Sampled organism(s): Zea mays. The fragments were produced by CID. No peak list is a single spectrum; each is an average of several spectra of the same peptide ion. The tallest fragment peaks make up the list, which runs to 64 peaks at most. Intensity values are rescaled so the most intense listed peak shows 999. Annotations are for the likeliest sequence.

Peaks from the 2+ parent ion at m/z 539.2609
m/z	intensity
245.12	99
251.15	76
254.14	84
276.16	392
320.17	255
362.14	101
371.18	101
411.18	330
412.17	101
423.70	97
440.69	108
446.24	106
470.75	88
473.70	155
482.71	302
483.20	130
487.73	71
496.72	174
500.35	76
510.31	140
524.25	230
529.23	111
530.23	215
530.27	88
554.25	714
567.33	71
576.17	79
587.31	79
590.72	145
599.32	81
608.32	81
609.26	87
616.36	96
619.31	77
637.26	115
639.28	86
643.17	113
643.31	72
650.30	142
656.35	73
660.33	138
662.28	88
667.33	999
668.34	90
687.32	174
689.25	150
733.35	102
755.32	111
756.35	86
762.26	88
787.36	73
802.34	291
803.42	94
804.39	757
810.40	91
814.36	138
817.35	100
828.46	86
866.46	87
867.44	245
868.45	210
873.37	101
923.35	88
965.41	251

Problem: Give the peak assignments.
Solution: y2 +TR (276.16), y4 +YD (554.25), y5 +I (667.33), y6 +H (804.39), y7(2+) +C[Carbamidomethyl] (482.71), b3 +LC[Carbamidomethyl]H (411.18), b4 +I (524.25), b5 +Y (687.32), b6 +D (802.34), y5-17 (650.30), y6-17 (787.36), y7-18(2+) (473.70), precursor-18(2+) (530.23), int HIYD (529.23), y7(2+) M+1 (483.20), y5 M+1 (668.34)

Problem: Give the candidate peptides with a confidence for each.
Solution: LC[Carbamidomethyl]HIYDTR, probability 0.99

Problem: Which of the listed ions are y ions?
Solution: y2, y4, y5, y6 and y7.